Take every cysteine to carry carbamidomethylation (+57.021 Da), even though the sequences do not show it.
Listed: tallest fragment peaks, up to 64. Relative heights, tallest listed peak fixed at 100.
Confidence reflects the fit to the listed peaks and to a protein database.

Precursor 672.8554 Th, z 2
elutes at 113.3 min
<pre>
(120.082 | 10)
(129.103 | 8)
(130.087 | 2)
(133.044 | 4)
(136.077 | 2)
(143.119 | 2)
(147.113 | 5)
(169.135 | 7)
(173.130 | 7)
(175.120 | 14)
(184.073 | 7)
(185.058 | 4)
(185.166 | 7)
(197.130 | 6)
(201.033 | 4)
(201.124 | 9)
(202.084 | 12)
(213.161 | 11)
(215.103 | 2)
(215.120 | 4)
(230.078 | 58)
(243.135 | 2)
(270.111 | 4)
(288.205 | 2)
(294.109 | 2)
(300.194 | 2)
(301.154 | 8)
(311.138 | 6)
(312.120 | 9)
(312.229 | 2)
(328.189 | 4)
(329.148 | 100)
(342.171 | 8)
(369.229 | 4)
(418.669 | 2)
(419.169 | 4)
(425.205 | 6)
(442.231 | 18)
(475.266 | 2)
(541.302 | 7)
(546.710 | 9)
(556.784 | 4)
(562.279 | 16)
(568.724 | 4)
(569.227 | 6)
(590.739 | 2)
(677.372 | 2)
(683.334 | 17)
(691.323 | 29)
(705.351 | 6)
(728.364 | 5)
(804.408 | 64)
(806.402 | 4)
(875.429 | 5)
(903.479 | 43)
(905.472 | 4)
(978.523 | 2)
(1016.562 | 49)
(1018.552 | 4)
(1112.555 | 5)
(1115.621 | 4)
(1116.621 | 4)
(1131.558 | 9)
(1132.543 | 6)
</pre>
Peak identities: 175.120 y1 +R | 288.205 y2 +L | 562.279 y4 +CN | 691.323 y5 +E | 804.408 y6 +I | 903.479 y7 +V | 1016.562 y8 +L | 1115.621 y9 +V | 230.078 b2 +ND | 329.148 b3 +V | 442.231 b4 +L | 541.302 b5 +V | 311.138 b3-H2O | 312.120 b3-NH3 | 425.205 b4-NH3 | 202.084 a2 | 301.154 a3 | 185.166 int. VL-CO | 213.161 int. VL | 215.103 int. DV | 243.135 int. IE | 312.229 int. VLV | 328.189 int. DVL | 133.044 immonium C(cam) | 1116.621 y9 iso1
Suggested sequence: NDVLVIECNLR
Certainty: secure, 99%
Mass error: +7.1 ppm | Cleavages seen: 8 of 10 | Protein match: Carbamoyl-phosphate synthase [ammonia], mitochondrial (CPS1, P31327) | Taxon: Homo sapiens | Measured neutral mass: 1343.696 Da | Order not fixed by the main ion series: N1-D2, C8-N9

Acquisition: The sample was sourced from Homo sapiens. The data were collected using HCD fragmentation.